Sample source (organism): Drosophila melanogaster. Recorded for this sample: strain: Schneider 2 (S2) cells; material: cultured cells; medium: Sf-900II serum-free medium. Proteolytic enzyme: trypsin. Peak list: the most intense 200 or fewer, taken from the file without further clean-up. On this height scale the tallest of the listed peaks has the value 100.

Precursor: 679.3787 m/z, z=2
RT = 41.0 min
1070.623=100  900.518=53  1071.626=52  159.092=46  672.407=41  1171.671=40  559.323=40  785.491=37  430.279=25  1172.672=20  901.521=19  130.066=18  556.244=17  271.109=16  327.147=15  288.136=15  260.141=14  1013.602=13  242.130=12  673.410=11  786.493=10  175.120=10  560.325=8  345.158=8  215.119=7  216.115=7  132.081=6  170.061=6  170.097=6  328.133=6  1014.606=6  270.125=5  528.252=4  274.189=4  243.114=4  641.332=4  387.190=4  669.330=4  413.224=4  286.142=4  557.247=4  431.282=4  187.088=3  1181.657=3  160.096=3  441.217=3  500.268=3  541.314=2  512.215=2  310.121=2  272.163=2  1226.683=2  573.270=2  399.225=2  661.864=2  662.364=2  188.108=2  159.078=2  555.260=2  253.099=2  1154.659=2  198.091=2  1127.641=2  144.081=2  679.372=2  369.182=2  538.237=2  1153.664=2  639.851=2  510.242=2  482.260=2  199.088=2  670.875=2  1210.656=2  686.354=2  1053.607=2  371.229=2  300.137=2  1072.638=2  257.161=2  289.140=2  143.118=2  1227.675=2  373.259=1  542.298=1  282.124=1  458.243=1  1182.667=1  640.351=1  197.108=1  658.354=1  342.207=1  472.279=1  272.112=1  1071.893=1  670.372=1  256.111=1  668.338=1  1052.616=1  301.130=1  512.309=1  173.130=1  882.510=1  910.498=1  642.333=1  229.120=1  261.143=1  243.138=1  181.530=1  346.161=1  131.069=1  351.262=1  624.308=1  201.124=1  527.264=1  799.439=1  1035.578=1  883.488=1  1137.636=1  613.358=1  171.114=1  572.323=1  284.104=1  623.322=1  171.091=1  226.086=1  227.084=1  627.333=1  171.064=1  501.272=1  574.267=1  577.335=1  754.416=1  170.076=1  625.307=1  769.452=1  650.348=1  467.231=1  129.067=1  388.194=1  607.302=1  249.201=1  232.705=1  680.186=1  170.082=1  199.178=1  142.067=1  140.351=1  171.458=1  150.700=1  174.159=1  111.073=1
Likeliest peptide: WTGLDLIEGVVR - very high
PTMs: none; Formula: C62H100N16O18; Calculated monoisotopic mass: 1356.7402 Da; Mass error: +2.0 ppm; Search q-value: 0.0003; Protein match: T-complex protein 1 subunit alpha (CCT1, P12613); Location: 488-499; Taxon: Drosophila melanogaster; Observed mass: 1356.743 Da
Peak identities:
175.120 → y1
274.189 → y2
373.259 → y3
430.279 → y4
559.323 → y5
672.407 → y6
785.491 → y7
900.518 → y8
1013.602 → y9
1070.623 → y10
1171.671 → y11
288.136 → b2
345.158 → b3
458.243 → b4
573.270 → b5
686.354 → b6
799.439 → b7
257.161 → y2-NH3
541.314 → y5-H2O
542.298 → y5-NH3
882.510 → y8-H2O
883.488 → y8-NH3
1052.616 → y10-H2O
1053.607 → y10-NH3
1153.664 → y11-H2O
577.335 → y11-H2O++
270.125 → b2-H2O
327.147 → b3-H2O
555.260 → b5-H2O
668.338 → b6-H2O
260.141 → a2
658.354 → a6
670.372 → precursor-H2O++
143.118 → int(GL-CO)
159.078 → int(TG)
171.114 → int(GL)
201.124 → int(LD-CO)
229.120 → int(LD)
272.163 → int(TGL)
286.142 → int(GLD)
342.207 → int(LDL)
387.190 → int(TGLD)
399.225 → int(GLDL)
159.092 → imm W
160.096 → imm W M+1
261.143 → a2 M+1
289.140 → b2 M+1
346.161 → b3 M+1
388.194 → int(TGLD) M+1
431.282 → y4 M+1
560.325 → y5 M+1
670.875 → precursor-H2O++ M+1
673.410 → y6 M+1
786.493 → y7 M+1
901.521 → y8 M+1
1014.606 → y9 M+1
1071.626 → y10 M+1
1072.638 → y10 M+2
1154.659 → y11-H2O M+1
1172.672 → y11 M+1